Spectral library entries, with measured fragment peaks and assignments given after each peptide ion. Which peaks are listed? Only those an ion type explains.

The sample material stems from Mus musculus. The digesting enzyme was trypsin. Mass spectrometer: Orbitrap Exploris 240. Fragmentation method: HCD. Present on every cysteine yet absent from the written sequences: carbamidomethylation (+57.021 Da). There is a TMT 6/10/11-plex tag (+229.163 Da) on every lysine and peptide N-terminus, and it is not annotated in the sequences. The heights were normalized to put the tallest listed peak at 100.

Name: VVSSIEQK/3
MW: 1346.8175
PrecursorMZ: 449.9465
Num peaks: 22
230.170 37 tag ion
244.157 10 y_2-NH3 2+
301.243 9 a_1
329.238 24 b_1
376.275 69 y_1
400.311 3 a_2
428.307 24 b_2
486.324 6 y_2-H2O
487.307 33 y_2-NH3
487.341 2 a_3
497.328 17 b_3-H2O
504.334 54 y_2
515.339 38 b_3
574.376 23 a_4
584.360 56 b_4-H2O
602.371 100 b_4
615.366 19 y_3-H2O
633.377 37 y_3
687.459 8 a_5
697.443 9 b_5-H2O
715.454 16 b_5
844.501 6 b_6
Probability: 99%

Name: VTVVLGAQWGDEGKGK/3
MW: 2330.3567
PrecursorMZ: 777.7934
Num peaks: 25
159.092 19 imm W
201.123 9 internal TV
230.170 100 tag ion
301.243 16 a_1
329.238 26 b_1
376.276 37 y_1
424.291 18 y_4 2+
430.286 22 b_2
433.297 22 y_2
488.813 33 y_5 2+
529.354 32 b_3
628.423 44 b_4
667.875 17 y_8 2+
741.508 20 b_5
795.934 15 y_11 2+
798.528 15 b_6
847.575 9 y_4
852.476 18 y_12 2+
869.565 15 b_7
902.011 12 y_13 2+
976.618 8 y_5
997.623 11 b_8
1002.070 12 y_15 2+
1148.669 28 y_7
1334.747 13 y_8
Probability: 99%

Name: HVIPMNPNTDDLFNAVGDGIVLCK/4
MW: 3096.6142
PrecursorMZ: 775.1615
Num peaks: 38
110.071 22 imm H
120.081 37 imm F
133.043 3 imm C(cam)
185.165 8 internal VI-CO
186.087 3 internal NA
212.103 5 internal NP
213.160 4 internal VI
230.170 17 tag ion
262.118 8 internal FN
268.657 5 y_2 2+
325.199 5 y_3 2+
333.156 4 internal FNA
338.720 3 b_4 2+
343.143 11 internal PMN
367.229 13 b_1
376.276 32 y_1
428.178 4 internal PNTD
461.263 4 b_6 2+
466.297 33 b_2
536.306 78 y_2
543.204 10 internal PNTDD
551.386 4 a_3
579.382 100 b_3
649.390 64 y_3
656.288 4 internal PNTDDL
723.848 11 b_11-NH3 2+
732.361 29 b_11 2+
748.459 53 y_4
780.391 6 b_12-NH3 2+
788.902 14 b_12 2+
807.474 13 b_5
910.948 4 b_14-NH3 2+
918.565 7 y_6
919.460 4 b_14 2+
921.518 42 b_6
946.467 5 b_15-NH3 2+
954.978 10 b_15 2+
1090.613 13 y_8
Probability: 99%

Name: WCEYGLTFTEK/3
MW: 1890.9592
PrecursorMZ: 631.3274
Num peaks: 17
120.081 100 imm F
136.076 23 imm Y
159.092 6 imm W
230.170 48 tag ion
376.276 54 y_1
505.319 27 y_2
576.280 8 b_2
606.367 38 y_3
677.328 7 a_3
705.323 29 b_3
753.434 15 y_4
854.484 6 y_5
868.387 15 b_4
925.408 38 b_5
1010.494 6 a_6
1038.492 9 b_6
1121.530 9 b_7-H2O
Probability: 99%